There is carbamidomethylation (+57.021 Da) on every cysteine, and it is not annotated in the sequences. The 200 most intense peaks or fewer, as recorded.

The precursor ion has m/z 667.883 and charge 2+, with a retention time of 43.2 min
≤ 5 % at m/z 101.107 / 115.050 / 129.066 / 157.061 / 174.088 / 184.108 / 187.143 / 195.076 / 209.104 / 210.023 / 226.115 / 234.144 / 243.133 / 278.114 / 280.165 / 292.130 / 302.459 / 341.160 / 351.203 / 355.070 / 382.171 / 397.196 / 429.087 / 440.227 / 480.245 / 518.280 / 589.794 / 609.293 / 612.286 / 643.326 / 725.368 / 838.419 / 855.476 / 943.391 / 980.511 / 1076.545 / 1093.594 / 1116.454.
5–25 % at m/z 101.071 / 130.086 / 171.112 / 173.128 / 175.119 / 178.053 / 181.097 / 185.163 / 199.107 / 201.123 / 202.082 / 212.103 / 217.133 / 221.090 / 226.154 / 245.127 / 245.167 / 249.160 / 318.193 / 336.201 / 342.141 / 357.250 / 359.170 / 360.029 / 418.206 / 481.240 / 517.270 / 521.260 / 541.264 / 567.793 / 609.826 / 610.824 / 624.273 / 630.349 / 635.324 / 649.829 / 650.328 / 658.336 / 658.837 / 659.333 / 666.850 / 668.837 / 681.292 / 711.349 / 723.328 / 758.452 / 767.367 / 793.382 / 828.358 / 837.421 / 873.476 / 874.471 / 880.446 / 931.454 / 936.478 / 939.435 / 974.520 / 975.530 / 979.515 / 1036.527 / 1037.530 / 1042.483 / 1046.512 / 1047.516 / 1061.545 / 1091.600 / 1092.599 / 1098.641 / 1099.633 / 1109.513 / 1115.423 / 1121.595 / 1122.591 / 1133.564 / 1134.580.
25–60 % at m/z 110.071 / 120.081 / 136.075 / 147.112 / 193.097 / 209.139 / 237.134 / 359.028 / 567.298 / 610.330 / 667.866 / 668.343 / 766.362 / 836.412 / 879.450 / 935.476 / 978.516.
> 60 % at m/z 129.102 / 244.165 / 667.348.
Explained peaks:
147.112 y1 +K
244.165 y2 +P
357.250 y3 +I
237.134 b2 +HV
336.201 b3 +V
635.324 b6 +QNG
766.362 b7 +M
879.450 b8 +I
440.227 b8++
978.516 b9 +V
1091.600 b10 +I
129.102 y1-H2O
130.086 y1-NH3
226.154 y2-H2O
318.193 b3-H2O
209.139 a2
101.071 immonium Q
101.107 immonium K
110.071 immonium H
245.167 y2 iso1
767.367 b7 iso1
880.446 b8 iso1
979.515 b9 iso1
980.511 b9 iso2
1092.599 b10 iso1
1093.594 b10 iso2
Ranked matches:
* HVVQNGMIVIPK - 0.99
Calculated mass: 1333.7540 Da | Matched intensity: 33% | Backbone bonds with an ion: 8 of 11 | Source protein: NADP-dependent oxidoreductase domain-containing protein (100116032, A0A7M7G397) | Stretches of unproven order: H1-V2, Q4-G6
Probably co-isolated: SNPTVINEEGFK/2 at m/z 667.83, with b2 202.082, y3 351.203, y4 480.245, y6 723.328, y7 836.412, y8 935.476, y9 1036.527

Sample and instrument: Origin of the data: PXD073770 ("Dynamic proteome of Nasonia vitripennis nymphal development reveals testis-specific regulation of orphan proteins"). Source organism: Nasonia vitripennis. Proteolysis: trypsin. MS/MS acquired on Q Exactive HF.